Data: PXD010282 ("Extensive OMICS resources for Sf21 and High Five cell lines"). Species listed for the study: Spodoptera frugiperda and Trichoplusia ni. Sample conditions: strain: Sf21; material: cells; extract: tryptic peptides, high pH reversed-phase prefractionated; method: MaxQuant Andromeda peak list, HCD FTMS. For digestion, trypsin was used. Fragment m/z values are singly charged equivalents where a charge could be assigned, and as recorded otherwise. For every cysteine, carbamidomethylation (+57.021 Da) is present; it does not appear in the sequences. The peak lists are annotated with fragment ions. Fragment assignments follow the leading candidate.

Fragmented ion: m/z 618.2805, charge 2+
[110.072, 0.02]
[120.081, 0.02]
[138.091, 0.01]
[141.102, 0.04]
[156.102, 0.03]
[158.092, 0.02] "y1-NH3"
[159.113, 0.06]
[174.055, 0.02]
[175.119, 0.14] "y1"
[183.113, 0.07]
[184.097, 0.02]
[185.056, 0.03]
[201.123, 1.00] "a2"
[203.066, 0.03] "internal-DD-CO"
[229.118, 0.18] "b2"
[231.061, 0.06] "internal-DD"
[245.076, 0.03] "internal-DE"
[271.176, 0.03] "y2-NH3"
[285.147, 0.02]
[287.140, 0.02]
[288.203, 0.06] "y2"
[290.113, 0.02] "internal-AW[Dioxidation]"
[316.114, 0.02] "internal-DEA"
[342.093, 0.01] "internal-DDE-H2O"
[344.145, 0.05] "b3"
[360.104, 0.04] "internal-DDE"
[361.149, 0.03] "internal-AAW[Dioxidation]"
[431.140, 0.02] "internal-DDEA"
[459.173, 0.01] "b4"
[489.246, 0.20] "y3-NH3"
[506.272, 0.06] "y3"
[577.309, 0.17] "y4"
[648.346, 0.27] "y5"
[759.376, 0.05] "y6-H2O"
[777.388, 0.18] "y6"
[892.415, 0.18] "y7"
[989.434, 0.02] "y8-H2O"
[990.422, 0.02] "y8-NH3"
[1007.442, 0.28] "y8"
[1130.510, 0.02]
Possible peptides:
  DLDDEAAW[Dioxidation]IR - 0.90
Modified residues: dioxidation on W8 | Molecular formula: C52H78N14O21 | Error: -0.1 ppm | Residues whose order the peaks leave open: D1-L2